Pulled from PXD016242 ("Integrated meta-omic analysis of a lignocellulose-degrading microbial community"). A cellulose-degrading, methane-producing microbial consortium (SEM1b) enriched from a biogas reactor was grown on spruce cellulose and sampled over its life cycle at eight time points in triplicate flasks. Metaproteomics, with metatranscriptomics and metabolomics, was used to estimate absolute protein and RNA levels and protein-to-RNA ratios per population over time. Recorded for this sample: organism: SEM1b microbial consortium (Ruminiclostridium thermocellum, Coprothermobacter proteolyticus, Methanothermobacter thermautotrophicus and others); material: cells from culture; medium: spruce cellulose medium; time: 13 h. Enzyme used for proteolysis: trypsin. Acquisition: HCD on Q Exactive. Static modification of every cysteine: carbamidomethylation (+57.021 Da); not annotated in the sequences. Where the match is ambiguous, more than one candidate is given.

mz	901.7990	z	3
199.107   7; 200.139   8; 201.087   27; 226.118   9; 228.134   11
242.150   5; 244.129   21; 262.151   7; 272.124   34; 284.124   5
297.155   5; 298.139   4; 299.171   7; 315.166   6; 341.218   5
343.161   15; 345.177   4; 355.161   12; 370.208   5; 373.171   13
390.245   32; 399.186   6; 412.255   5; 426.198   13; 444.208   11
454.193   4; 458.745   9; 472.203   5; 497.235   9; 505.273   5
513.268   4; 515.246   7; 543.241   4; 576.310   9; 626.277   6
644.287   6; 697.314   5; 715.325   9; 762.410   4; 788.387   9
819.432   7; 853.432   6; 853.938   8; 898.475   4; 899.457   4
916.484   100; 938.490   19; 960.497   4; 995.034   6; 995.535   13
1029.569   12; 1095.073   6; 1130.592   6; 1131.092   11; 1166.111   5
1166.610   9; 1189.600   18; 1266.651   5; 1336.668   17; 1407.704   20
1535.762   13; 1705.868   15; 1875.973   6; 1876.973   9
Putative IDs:
  TAAEAAEAIGIGLQAFCIPGSVADSRK | confident, 99%
PTMs: only the fixed ones; Chemical formula: C116H191N33O39S; Calculated mass: 2702.3698 Da; Matched intensity: 89%; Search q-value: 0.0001; Source protein: GGGtGRT protein (Cthe_1767, A3DGA9); Residues: 73-99; Protein's organism: Acetivibrio thermocellus; Order taken from the database: T1-A3, G10-I11, G12-L13, S21-V22, S25-K27
Ions assigned: int(AE) (201.09); b3-H2O (226.12); int(GIG) (228.13); int(LQ) (242.15); b3 (244.13); int(AAE) (272.12); int(GLQ) (299.17); int(GSVA) (315.17); int(IGIG) (341.22); int(AAEA) (343.16); a4 (345.18); b4-H2O (355.16); int(GLQA) (370.21); b4 (373.17); y3 (390.25); int(IGLQ) (412.26); b5-H2O (426.20); b5 (444.21); y9^2 (458.75); b6-H2O (497.24); y4 (505.27); b6 (515.25); y5 (576.31); b7-H2O (626.28); b7 (644.29); b8-H2O (697.31); b8 (715.33); y7 (762.41); y8 (819.43); y16^2 (853.43); y16^2 iso1 (853.94); y9-H2O (898.48); y9-NH3 (899.46); y9 (916.48); y18^2 (938.49); y19^2 (995.03); y19^2 iso1 (995.54); y10 (1029.57); y21^2 (1095.07); y22^2 (1130.59); y22^2 iso1 (1131.09); y23^2 (1166.11); y23^2 iso1 (1166.61); y11 (1189.60); y12 (1336.67); y13 (1407.70); y14 (1535.76); y16 (1705.87); y18 (1875.97); y18 iso1 (1876.97)